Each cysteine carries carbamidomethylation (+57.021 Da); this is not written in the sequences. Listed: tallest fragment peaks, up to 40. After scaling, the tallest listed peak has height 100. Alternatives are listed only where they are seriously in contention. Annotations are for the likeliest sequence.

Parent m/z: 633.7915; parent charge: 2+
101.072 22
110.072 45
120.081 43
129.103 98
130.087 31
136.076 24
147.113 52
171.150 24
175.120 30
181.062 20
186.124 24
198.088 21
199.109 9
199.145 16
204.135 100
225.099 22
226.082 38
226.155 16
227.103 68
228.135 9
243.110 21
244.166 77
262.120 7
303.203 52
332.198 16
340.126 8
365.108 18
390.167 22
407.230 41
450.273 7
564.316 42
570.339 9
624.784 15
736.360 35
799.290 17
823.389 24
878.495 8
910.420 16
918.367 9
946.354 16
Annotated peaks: 101.072 a1, 120.081 Imm-F, 129.103 y1-H2O, 130.087 y1-NH3, 147.113 y1, 186.124 y2-H2O, 204.135 y2, 225.099 b2-H2O, 226.082 b2-NH3, 243.110 b2, 262.120 int. GGF, 303.203 y3, 340.126 b3-NH3, 450.273 y4, 564.316 y6, 624.784 prec-H2O++, 736.360 y8, 799.290 b9-H2O, 823.389 y9, 910.420 y10, 946.354 b10-H2O
Best hit: QNNSSGDGGFVGK (prob. 0.99)
Elemental formula: C51H79N17O21
Theoretical neutral mass: 1265.5636 Da
Precursor mass error: +3.8 ppm
Bonds covered: 9 of 12
Source protein: Uncharacterized protein (NCU07287, Q7S980)
Protein positions: 98-110
Taxon: Neurospora crassa

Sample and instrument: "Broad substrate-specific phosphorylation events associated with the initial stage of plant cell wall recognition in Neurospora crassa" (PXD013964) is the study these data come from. Sampled organism(s): Neurospora crassa. Sample conditions: strain: FGSC 2489; genotype: wild type; medium: Vogel's salts, pre-grown on 2% sucrose; treatment: D-galacturonic acid + L-rhamnose; dose: 1 mM each; time: 2 minute. Peptides were produced with trypsin as the protease. Measurements were performed with Q Exactive as the instrument.